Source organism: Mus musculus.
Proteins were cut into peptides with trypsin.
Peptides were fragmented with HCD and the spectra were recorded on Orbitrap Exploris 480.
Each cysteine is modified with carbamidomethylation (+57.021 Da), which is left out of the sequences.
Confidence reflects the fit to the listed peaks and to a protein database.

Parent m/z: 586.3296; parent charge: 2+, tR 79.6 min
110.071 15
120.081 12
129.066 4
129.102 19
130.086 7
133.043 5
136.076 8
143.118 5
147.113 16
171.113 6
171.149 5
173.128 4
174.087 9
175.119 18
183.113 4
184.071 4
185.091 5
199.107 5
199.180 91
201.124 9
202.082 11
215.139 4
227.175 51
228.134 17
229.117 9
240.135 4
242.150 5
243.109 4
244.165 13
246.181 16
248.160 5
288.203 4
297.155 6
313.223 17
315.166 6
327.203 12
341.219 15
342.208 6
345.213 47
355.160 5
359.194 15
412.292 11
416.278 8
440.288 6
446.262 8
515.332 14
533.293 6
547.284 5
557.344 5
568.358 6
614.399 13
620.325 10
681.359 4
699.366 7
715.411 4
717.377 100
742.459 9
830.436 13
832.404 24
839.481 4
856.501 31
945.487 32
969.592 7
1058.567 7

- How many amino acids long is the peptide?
  Length: 11 residues.

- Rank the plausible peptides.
  1) LLLDPSSTPTK | high, 99%

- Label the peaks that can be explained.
  y1-H2O+: 129.102
y1-NH3+: 130.086
y1+: 147.113
int TP-CO: 171.113
int PS: 185.091
int TP: 199.107
a2+: 199.180
int LD-CO: 201.124
b2+: 227.175
int LD: 229.117
y2+: 248.160
y3-H2O+: 327.203
y3+: 345.213
y7++: 359.194
y4+: 446.262
y5+: 533.293
y6+: 620.325
y7-H2O+: 699.366
y7+: 717.377
y8+: 832.404
y9+: 945.487
y10+: 1058.567

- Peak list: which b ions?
  b2.